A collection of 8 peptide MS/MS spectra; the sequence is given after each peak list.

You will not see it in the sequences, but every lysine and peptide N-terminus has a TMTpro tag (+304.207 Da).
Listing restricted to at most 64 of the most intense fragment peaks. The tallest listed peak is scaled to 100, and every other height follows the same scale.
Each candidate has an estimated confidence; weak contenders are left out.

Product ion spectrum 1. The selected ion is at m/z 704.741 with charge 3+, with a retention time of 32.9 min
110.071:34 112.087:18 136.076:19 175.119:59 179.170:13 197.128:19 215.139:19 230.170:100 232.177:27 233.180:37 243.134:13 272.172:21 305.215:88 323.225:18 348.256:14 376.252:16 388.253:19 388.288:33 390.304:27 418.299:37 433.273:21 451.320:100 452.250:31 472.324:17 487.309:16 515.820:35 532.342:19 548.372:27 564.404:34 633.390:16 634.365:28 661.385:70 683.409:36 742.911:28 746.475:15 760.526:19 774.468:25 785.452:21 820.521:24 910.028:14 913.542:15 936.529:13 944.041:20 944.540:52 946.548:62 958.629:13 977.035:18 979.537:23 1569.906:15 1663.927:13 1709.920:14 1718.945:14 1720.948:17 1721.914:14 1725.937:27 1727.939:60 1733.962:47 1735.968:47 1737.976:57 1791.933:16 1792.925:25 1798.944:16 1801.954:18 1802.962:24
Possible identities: {"INEIRQM[Oxidation]SGAQIK": "99%"}
Formula: C78[13C]14H160N22[15N]4O27S
Annotated peaks:
451.320,y1
305.215,whole tag
661.385,b3
418.299,b1
683.409,p-64^3
564.404,y2
390.304,a1
774.468,b4
820.521,y5
532.342,b2
112.087,R-17 immonium
633.390,a3
746.475,y4-17
913.542,b5-17

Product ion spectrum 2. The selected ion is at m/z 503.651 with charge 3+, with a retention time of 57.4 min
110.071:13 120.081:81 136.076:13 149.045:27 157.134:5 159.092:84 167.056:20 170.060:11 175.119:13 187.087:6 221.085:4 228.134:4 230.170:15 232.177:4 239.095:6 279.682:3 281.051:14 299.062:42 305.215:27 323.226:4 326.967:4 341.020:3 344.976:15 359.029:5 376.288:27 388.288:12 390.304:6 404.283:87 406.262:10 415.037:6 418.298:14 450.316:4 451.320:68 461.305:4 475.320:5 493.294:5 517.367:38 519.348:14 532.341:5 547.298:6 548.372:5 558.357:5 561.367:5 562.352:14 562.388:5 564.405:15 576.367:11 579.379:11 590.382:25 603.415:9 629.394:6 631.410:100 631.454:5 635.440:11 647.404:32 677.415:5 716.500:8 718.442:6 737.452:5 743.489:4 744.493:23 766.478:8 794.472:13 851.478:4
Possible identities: {"VLNLWQK": "99%"}
Formula: C59[13C]14H119N13[15N]4O16
Annotated peaks:
631.410,b3
404.283,b1
159.092,W immonium
451.320,y1
517.367,b2
376.288,a1
305.215,whole tag
744.493,b4
562.352,y2-17
579.379,y2
603.415,a3
716.500,a4
561.367,y2-18
228.134,internal-LN

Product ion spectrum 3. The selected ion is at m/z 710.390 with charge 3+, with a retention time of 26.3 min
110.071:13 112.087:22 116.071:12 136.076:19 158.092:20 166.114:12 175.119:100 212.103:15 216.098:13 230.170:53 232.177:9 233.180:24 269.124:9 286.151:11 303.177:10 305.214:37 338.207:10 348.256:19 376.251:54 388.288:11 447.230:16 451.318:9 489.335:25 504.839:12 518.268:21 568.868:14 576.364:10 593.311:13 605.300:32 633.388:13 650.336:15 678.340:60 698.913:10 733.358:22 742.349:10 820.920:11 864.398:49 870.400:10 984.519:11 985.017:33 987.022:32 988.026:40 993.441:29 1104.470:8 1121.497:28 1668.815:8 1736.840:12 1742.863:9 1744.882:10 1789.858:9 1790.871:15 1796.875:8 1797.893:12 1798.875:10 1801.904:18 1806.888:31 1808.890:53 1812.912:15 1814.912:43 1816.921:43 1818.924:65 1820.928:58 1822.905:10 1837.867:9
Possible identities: {"ALSKQEMQSAGSQR": "99%"}
Formula: C76[13C]14H155N23[15N]4O29S; Protein's organism: Homo sapiens
Annotated peaks:
175.119,y1
376.251,b1
864.398,y8
305.214,whole tag
605.300,y6
993.441,y9
1121.497,y10
489.335,b2
733.358,y7
112.087,R-17 immonium
518.268,y5
158.092,y1-17
348.256,a1
447.230,y4
568.868,b5^2
216.098,internal-SAG
633.388,b6^2
504.839,b4^2
286.151,y2-17
820.920,y12^2
698.913,b7^2
303.177,y2
576.364,b3
1104.470,y10-17

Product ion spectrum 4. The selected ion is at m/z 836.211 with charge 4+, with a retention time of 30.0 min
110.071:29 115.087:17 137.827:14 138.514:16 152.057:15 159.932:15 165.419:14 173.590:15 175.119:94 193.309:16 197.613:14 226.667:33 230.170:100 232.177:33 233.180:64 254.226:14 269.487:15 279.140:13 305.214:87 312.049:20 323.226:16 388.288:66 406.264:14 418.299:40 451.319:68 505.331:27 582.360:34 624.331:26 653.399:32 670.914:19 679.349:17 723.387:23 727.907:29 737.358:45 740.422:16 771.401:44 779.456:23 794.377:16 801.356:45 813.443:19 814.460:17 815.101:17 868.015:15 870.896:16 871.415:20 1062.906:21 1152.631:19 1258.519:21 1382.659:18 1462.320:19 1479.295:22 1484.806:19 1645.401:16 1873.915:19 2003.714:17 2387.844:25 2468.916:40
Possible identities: {"LSNSNSKDGNM[Oxidation]QTAKPSAMK": "90%"}
Formula: C116[13C]28H245N31[15N]8O45S2; Protein's organism: Homo sapiens
Annotated peaks:
305.214,whole tag
451.319,y1
418.299,b1
582.360,y2
653.399,y3
727.907,b8^2
505.331,b2
813.443,b10^2
670.914,y7^2
740.422,y4

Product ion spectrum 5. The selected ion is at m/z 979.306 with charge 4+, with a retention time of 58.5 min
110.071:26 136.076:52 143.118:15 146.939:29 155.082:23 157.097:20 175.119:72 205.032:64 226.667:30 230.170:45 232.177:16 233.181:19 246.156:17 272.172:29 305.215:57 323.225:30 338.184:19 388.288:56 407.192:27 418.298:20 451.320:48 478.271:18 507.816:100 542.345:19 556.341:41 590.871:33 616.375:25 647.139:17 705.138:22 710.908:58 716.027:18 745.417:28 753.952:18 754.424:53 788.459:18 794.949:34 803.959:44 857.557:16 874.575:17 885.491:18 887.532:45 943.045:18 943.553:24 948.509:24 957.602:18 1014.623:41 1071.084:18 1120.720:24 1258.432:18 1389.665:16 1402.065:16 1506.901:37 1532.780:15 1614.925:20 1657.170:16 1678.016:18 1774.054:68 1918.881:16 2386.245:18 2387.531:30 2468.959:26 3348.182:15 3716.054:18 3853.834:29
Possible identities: {"KYGGPPPDSVYSGVQPGIGTEVFVGKIPR": "90%"}
Formula: C162[13C]21H288N38[15N]6O49; Protein's organism: Homo sapiens
Annotated peaks:
507.816,b4^2
175.119,y1
1774.054,y14
710.908,b8^2
305.215,whole tag
754.424,b9^2
136.076,Y immonium
887.532,y14^2
803.959,b10^2
556.341,b5^2
1014.623,b4
1506.901,y11
794.949,b10-18^2
272.172,y2
745.417,b9-18^2
407.192,internal-PPPD
948.509,b13-18^2
1120.720,y7
943.553,y15-17^2+i
155.082,internal-GP
157.097,internal-GV
753.952,y11^2
943.045,y15-17^2
957.602,b3
885.491,b11^2
1071.084,b15^2
874.575,y5
857.557,y5-17

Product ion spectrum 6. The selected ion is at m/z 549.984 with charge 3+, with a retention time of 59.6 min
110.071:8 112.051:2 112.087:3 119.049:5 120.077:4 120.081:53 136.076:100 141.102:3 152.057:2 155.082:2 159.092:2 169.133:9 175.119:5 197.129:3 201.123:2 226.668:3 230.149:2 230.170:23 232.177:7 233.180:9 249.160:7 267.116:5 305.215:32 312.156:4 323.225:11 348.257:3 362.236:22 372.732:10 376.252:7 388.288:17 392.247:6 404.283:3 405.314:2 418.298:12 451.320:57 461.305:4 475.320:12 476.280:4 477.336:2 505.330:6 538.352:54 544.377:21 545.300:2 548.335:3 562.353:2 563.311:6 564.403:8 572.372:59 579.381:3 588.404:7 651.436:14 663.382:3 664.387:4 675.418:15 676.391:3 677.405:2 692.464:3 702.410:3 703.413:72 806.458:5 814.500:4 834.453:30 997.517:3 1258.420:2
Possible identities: {"GPLMMYISK": "99%"}
Formula: C63[13C]14H128N12[15N]4O18S2; Protein's organism: Homo sapiens
Annotated peaks:
136.076,Y immonium
703.413,b4
572.372,b3
451.320,y1
538.352,y2
305.215,whole tag
834.453,b5
362.236,b1
544.377,a3
675.418,a4
651.436,y3
806.458,a5
814.500,y4
997.517,b6
201.123,internal-IS

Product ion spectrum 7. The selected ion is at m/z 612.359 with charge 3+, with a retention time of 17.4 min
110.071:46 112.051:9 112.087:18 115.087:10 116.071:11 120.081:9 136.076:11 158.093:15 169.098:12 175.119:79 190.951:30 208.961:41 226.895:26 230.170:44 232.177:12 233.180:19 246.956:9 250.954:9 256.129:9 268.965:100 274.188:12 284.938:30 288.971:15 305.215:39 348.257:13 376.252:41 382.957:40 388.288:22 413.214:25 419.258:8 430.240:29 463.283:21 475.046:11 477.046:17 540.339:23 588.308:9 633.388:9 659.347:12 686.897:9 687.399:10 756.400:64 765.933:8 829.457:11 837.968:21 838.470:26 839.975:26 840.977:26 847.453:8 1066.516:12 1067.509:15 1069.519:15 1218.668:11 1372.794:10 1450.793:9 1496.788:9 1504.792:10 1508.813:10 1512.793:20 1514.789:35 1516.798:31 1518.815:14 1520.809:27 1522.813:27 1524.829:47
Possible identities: {"ASPSKPASAPASR": "99%"}
Formula: C67[13C]14H137N19[15N]4O24; Protein's organism: Homo sapiens
Annotated peaks:
175.119,y1
756.400,y8
376.252,b1
305.215,whole tag
430.240,y4
413.214,y4-17
540.339,b5^2
463.283,b2
112.087,R-17 immonium
158.093,y1-17
348.257,a1
659.347,y7
1372.794,y11
687.399,y11^2+i
686.897,y11^2
588.308,y6
256.129,internal-PAS

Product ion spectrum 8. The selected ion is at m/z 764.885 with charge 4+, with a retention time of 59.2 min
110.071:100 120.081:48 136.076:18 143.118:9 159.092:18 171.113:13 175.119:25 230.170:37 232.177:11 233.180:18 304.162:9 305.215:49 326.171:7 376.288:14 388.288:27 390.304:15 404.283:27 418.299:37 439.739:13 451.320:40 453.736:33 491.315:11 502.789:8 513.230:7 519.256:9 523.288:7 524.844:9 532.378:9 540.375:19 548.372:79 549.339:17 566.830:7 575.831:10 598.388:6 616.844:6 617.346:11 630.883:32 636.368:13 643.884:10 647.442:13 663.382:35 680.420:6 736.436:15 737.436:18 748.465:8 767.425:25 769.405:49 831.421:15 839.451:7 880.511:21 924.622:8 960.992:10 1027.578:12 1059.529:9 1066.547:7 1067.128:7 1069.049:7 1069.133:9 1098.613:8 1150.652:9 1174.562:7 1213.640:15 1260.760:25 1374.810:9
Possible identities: {"TFTDHMLMVEWNDKGWGQPR": "90%"}
Formula: C125[13C]14H208N32[15N]4O37S2; Protein's organism: Homo sapiens
Annotated peaks:
110.071,H immonium
305.215,whole tag
769.405,b4
120.081,F immonium
453.736,b5^2
175.119,y1
159.092,W immonium
636.368,b3-18
519.256,b6^2
513.230,internal-HMLM
566.830,y7^2

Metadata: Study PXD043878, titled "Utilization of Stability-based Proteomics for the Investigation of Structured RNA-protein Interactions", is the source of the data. The sample originates from Homo sapiens. The sample: strain: LNCaP; material: nuclear lysate. Proteolysis was carried out with trypsin. Mass spectrometer Orbitrap Exploris 480, fragmentation HCD.